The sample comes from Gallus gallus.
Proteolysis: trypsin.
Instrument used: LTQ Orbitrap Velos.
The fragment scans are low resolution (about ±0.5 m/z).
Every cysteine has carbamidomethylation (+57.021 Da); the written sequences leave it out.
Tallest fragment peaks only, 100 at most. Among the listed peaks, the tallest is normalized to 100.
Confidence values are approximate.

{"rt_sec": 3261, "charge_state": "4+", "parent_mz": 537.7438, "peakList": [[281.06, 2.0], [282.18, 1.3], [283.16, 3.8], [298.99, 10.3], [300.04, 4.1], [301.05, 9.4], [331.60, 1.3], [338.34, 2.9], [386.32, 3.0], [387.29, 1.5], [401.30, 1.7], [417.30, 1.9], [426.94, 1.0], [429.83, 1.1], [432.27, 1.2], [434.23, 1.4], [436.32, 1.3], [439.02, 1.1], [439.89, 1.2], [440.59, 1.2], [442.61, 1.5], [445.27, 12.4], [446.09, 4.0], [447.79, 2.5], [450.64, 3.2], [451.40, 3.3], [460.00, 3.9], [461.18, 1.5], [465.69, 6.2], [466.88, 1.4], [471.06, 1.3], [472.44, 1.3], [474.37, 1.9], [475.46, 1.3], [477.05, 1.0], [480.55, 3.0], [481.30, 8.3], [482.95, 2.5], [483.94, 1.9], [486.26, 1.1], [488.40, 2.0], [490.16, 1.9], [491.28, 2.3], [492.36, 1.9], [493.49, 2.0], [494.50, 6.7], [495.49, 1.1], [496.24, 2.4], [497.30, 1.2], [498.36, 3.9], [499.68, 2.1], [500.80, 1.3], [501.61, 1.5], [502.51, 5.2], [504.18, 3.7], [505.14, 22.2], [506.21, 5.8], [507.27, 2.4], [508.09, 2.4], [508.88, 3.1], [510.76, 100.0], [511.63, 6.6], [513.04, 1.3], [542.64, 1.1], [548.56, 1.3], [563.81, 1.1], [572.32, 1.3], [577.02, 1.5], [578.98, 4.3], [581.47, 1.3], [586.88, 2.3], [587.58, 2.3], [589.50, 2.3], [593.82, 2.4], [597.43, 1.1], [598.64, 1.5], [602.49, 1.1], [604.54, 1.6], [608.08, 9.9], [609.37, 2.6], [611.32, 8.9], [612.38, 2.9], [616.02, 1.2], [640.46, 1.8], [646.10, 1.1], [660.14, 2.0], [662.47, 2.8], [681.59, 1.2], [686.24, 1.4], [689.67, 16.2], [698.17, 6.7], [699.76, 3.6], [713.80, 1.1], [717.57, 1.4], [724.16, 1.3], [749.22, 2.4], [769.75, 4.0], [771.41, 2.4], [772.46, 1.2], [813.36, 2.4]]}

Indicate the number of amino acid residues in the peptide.
The peptide is 16 residues long.

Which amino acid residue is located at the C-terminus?
R, arginine.

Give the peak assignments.
m/z 611.32: y4+
m/z 771.41: y5+
m/z 301.05: b2+
m/z 608.08: b10++
m/z 689.67: b11++
m/z 612.38: y4+ iso1
m/z 772.46: y5+ iso1

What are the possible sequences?
HYACIQRVEGYCSWYR [0.95]

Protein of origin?
Metalloproteinase inhibitor 3 (TIMP3, P26652), residues 182 to 197.